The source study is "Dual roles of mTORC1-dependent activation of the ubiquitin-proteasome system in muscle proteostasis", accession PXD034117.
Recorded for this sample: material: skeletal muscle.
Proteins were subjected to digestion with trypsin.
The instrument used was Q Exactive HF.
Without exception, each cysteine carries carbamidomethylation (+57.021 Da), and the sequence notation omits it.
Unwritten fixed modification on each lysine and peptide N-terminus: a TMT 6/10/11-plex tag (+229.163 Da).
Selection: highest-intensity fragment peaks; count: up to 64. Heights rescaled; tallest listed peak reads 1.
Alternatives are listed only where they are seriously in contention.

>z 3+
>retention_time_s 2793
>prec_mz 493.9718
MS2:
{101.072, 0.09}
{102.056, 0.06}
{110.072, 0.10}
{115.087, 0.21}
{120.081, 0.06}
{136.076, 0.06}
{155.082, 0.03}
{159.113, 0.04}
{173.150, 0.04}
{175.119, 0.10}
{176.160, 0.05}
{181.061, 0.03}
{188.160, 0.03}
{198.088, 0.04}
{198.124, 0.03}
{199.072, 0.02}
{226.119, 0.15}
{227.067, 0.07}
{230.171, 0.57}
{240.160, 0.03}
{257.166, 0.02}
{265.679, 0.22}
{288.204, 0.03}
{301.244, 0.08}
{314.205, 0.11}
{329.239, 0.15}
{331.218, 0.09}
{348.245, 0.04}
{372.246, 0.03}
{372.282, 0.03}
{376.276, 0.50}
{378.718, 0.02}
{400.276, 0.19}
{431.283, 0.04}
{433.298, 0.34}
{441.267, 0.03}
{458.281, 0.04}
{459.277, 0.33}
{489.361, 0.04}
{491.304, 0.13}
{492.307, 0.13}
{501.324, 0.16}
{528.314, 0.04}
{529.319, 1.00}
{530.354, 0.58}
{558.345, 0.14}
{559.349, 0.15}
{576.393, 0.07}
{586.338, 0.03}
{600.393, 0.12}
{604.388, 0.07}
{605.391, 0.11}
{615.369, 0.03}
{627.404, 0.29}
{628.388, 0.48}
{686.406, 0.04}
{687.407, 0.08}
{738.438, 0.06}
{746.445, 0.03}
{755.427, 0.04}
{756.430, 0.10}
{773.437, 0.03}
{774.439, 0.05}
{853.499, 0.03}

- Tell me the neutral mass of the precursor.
  That works out to 1478.894 Da: (m/z − 1.00728) × 3.

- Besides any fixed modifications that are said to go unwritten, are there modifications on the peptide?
  No modification to report.

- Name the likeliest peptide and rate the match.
  VAEVPQPPGK
How sure: confident

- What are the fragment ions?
  376.276 (y1 +K), 433.298 (y2 +G), 530.354 (y3 +P), 265.679 (y3++), 627.404 (y4 +P), 314.205 (y4++), 329.239 (b1 +V), 400.276 (b2 +A), 529.319 (b3 +E), 628.388 (b4 +V), 853.499 (b6 +PQ), 257.166 (y3-NH3++), 738.438 (y5-NH3), 301.244 (a1), 372.282 (a2), 501.324 (a3), 600.393 (a4), 155.082 (PG internal), 198.124 (PQ-CO internal), 226.119 (PQ internal), 101.072 (immonium Q), 102.056 (immonium E), 230.171 (tag ion)

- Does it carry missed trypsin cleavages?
  Missed cleavages: none.